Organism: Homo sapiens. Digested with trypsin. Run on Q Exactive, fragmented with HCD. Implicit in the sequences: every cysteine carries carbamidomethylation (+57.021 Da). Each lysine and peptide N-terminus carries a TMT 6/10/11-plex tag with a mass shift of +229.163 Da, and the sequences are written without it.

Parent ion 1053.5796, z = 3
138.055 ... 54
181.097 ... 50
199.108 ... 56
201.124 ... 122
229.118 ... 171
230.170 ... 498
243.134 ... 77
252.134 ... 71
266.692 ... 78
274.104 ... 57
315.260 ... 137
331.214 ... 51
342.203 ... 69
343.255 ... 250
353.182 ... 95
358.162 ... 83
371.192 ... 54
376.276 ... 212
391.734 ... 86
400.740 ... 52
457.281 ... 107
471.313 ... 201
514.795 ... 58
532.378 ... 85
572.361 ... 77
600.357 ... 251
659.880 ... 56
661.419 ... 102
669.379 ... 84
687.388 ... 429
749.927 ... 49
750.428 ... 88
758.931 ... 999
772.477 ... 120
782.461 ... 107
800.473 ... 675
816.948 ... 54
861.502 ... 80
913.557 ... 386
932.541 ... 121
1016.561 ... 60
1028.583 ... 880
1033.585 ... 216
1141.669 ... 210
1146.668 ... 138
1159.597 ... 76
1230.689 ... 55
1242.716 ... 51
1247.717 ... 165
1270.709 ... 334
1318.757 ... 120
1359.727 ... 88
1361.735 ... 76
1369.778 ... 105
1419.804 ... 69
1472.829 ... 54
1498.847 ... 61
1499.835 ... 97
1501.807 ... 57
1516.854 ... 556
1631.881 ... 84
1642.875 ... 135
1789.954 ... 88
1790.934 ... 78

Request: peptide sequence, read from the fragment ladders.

With m/z 1053.5796 and charge 3+, the precursor has a neutral mass of 3157.717 Da.

The y ions, taken from the C-terminus, build up from water plus a proton (19.018):
y1 376.276: +357.258 = K(+229.16)
y2 532.378: +156.102 = R
y3 661.419: +129.041 = E
y5 861.502: +200.083 = perhaps A + E (order unknown)
y6 932.541: +71.039 = A
y7 1033.585: +101.044 = T
y8 1146.668: +113.083 = L/I
y9 1247.717: +101.049 = T
y10 1318.757: +71.040 = A
y11 1419.804: +101.047 = T
y12 1516.854: +97.050 = P
y13 1631.881: +115.027 = D
y15 1789.954: +158.073 = perhaps A + S, or G + T (order unknown)
The whole peptide (MH+) lies 1368.77 above the last y ion, matching a gap, not read here

Stepping through the b ions from the N-terminus, beginning from a proton (1.007):
b1 343.255: +342.248 = L/I with the terminal +229.16
b2 471.313: +128.058 = Q
b3 600.357: +129.044 = E
b4 687.388: +87.031 = S
b5 800.473: +113.085 = L/I
b6 913.557: +113.084 = L/I
b7 1028.583: +115.026 = D
b8 1141.669: +113.086 = L/I
b9 1270.709: +129.040 = E
b10 1369.778: +99.069 = V
b? 1642.875: +273.097 = perhaps C(+57.02) + L/I, or S + W (order unknown)

Partial sequence: LQESLLDLEV(158.073 Da)DPTATLTA(200.083 Da)ERK. I and L are not distinguished.

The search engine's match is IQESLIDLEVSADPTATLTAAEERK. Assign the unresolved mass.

SA accounts for the 158.073 gap (calc. 158.069).
AE accounts for the 200.083 gap (calc. 200.080).
The whole peptide comes to 3157.712 Da, against 3157.717 measured.

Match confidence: 99%
Assigned peaks: 758.931 y12++; 1028.583 b7; 800.473 b5; 1516.854 y12; 230.170 tag ion; 687.388 b4; 913.557 b6; 1270.709 b9; 600.357 b3; 343.255 b1; 1033.585 y7; 376.276 y1; 1141.669 b8; 471.313 b2; 229.118 internal ID; 1247.717 y9; 1146.668 y8; 315.260 a1; 1642.875 b13; 201.124 internal SL; 932.541 y6; 772.477 a5; 1318.757 y10; 782.461 b5-H2O; 1369.778 b10; 661.419 y3; 1499.835 y12-NH3; 750.428 y12-H2O++ isotope; 1789.954 y15; 532.378 y2; 669.379 b4-H2O; 1631.881 y13; 358.162 internal DLE; 861.502 y5; 266.692 y2++; 243.134 internal LE; 572.361 a3; 1419.804 y11; 342.203 internal LID; 1498.847 y12-H2O; 1016.561 y7-NH3; 274.104 internal SAD; 199.108 internal PT; 659.880 y10++; 1230.689 y9-NH3; 371.192 internal PTAT; 331.214 y3++; 1242.716 a9; 181.097 internal PT-H2O; 749.927 y12-H2O++